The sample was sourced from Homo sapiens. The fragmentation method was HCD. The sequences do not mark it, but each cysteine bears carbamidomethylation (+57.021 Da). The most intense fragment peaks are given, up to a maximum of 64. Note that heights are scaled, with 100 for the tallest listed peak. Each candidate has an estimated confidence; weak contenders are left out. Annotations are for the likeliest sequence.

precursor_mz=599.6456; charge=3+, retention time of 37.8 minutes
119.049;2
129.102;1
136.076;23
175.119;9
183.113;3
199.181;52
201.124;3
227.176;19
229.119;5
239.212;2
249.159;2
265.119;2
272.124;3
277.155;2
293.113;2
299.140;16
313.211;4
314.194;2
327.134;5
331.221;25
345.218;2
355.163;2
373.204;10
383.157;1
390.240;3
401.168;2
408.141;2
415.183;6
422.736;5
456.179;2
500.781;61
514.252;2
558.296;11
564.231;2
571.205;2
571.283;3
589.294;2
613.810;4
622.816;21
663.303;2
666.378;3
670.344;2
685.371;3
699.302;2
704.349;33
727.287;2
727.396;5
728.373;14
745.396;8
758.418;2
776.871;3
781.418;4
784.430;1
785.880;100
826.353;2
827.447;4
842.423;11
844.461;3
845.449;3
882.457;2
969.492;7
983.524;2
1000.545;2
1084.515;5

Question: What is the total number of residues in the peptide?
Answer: 15 amino acid residues.

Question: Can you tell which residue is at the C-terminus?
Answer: R, arginine.

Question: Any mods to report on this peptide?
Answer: No modifications to list.

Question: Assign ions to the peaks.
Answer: immonium Y (136.08), y1 (175.12), a2 (199.18), b2 (227.18), internal-IY-CO (249.16), internal-YE-CO (265.12), internal-DGV (272.12), internal-IY (277.16), internal-YE (293.11), internal-YY-CO (299.14), y2-H2O (313.21), y2-NH3 (314.19), internal-YY (327.13), y2 (331.22), y6++ (373.20), b3 (390.24), internal-EDGV (401.17), internal-YED (408.14), internal-PTTD (415.18), y7++ (422.74), internal-YYE (456.18), y9++ (500.78), y10++ (558.30), internal-YYED (571.21), internal-PTTDR (571.28), y11-H2O++ (613.81), y11++ (622.82), y12++ (704.35), y6-NH3 (728.37), y6 (745.40), y13-H2O++ (776.87), y13++ (785.88), y14++ (842.42), y7 (844.46), y9-NH3 (983.52)

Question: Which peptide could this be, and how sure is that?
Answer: IIYYEDGVVPTTDRR (0.99)

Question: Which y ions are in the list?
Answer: y1, y2, y6, y7, y9, y10, y11, y12, y13 and y14.

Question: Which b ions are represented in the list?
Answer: b2 and b3.

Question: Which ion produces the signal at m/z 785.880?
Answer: What appears at m/z 785.880 is y13++, namely the last 13 residues (YYEDGVVPTTDRR), charge 2+.

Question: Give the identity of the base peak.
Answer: The ion at m/z 785.880 is y13++, corresponding to the last 13 residues (YYEDGVVPTTDRR), charge 2+.